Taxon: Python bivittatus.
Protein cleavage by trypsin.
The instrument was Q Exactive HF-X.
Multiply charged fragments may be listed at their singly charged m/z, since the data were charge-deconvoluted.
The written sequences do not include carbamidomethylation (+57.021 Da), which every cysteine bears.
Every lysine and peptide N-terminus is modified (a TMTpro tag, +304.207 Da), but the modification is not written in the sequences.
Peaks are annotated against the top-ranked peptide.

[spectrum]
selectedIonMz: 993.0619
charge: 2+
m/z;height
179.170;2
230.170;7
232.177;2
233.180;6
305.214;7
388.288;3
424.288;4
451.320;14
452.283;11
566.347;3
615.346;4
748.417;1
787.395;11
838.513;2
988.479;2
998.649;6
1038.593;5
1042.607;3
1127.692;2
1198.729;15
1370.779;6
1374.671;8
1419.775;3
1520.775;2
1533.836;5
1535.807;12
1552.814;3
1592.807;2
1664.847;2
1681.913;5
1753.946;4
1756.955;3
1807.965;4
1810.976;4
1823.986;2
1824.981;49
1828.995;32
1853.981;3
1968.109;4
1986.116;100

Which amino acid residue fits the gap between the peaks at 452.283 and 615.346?
Subtraction gives 163.063, which matches the residue mass of tyrosine (Y) (163.063).

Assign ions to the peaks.
y1 +K: 451.320
y2 +D: 566.347
y3 +K: 998.649
y4 +E: 1127.692
y5 +A: 1198.729
y7 +GD: 1370.779
y8 +Y: 1533.836
b1 +F: 452.283
b2 +Y: 615.346
b4 +GD: 787.395
b7 +AEK: 1419.775
a1: 424.288
internal DAEK: 748.417
intact tag: 305.214

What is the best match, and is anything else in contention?
FYGDAEKDK
Match probability: 0.99
Lower-ranked matches: none in contention

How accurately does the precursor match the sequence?
Calc. m/z 993.0616, error +0.3 ppm.

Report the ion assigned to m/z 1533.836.
The peak at m/z 1533.836 is the ion y8, which here means the last 8 residues (YGDAEKDK), charge 1+.

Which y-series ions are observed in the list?
y1, y2, y3, y4, y5, y7 and y8.